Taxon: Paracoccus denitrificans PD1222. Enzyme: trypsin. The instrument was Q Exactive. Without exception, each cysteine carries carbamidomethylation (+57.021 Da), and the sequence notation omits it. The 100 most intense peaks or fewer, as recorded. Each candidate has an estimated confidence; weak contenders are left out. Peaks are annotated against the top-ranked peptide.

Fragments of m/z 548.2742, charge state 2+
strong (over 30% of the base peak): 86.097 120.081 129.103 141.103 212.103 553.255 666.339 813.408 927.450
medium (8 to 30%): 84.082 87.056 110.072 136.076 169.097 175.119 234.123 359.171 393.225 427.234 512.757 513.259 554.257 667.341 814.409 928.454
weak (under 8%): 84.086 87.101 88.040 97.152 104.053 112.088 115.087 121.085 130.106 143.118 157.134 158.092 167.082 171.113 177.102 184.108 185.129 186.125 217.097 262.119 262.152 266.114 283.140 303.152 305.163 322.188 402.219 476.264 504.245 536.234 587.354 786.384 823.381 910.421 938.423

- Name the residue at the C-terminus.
  Arginine, i.e. R.

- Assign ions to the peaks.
  y1: 175.119
y2: 322.188
y3: 393.225
y4: 553.255
y5: 666.339
y6: 813.408
y7: 927.450
y8^2+: 512.757
b2: 169.097
b3: 283.140
y1-NH3: 158.092
y2-NH3: 305.163
y4-NH3: 536.234
y7-NH3: 910.421
y8-NH3^2+: 504.245
b3-NH3: 266.114
a2: 141.103
int. PN-CO: 184.108
int. PN: 212.103
int. NF-CO: 234.123
int. NF: 262.119
int. PNF: 359.171
L/I immonium: 86.097
N immonium: 87.056
R-NH3 immonium: 112.088
F immonium: 120.081
L/I immonium 13C: 87.101
F immonium 13C: 121.085
y8^2+ 13C: 513.259
y4 13C: 554.257
y5 13C: 667.341
y6 13C: 814.409
y7 13C: 928.454

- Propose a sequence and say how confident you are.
  1. APNFLCAFR, probability 99%

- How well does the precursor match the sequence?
  The calculated m/z equals 548.2738; accordingly, the error equals +0.6 ppm.

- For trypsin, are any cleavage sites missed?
  None were missed.

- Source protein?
  PD-(D/E)XK motif protein (Pden_2089, A1B3T7), residues 220 to 228.

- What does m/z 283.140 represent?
  Ion: b3. m/z: 283.140. Corresponds to the first 3 residues (APN), charge 1+.